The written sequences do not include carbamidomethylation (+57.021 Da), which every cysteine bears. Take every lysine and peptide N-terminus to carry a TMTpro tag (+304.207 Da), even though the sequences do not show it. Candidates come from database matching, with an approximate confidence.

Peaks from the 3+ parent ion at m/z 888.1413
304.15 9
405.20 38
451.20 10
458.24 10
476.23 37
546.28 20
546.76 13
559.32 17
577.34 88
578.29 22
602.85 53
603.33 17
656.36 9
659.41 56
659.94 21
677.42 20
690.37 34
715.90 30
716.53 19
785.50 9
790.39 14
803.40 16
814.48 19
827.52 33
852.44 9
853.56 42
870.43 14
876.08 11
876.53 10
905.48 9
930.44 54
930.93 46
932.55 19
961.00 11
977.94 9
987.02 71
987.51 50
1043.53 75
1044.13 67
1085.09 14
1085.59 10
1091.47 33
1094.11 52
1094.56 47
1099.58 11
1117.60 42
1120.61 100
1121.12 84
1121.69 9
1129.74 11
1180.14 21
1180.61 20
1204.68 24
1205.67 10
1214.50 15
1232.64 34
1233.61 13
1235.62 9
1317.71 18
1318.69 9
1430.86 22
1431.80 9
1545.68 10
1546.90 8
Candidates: {"DSAVIDGEILLDGQELLTATER": "99%"}
Calculated monoisotopic mass: 2661.4033 Da; Share of listed intensity explained: 64%; Bonds covered: 15 of 21; Protein: Oligopeptide transport system permease protein OppB (KY5_5220c, A0A291QFA4); Organism: Streptomyces formicae; Measured neutral mass: 2661.402 Da
Annotation:
304.15  y_2
405.20  y_3
458.24  y_4-18
476.23  y_4
546.28  b_8^2
559.32  y_5-18 or y_10^2
577.34  y_5
602.85  b_9^2
659.41  b_4-18 or b_10^2
677.42  b_4
690.37  y_6
715.90  b_11^2
785.50  y_7-18
790.39  b_5
803.40  y_7
870.43  y_16-18^2
905.48  b_6
930.44  b_15^2
932.55  y_8
987.02  b_16^2
1043.53  b_17^2 or y_19^2
1085.09  b_18-18^2
1091.47  b_8
1094.11  b_18^2
1099.58  y_10-18
1117.60  y_10
1120.61  b_19-18^2
1129.74  b_19^2
1180.14  b_20^2
1204.68  b_9
1205.67  b_9 13C
1232.64  y_11
1233.61  y_11 13C
1235.62  b_21-18^2
1317.71  b_10
1318.69  b_10 13C
1430.86  b_11
1431.80  b_11 13C

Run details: In terms of species, the sample is from Streptomyces formicae. Sample conditions: material: whole-cell biomass; medium: SFM agar; time: 5 days growth. Digestion enzyme: trypsin. Instrument = Orbitrap Eclipse; fragmentation = CID. Fragments were measured at unit resolution, so match them within 0.5 m/z.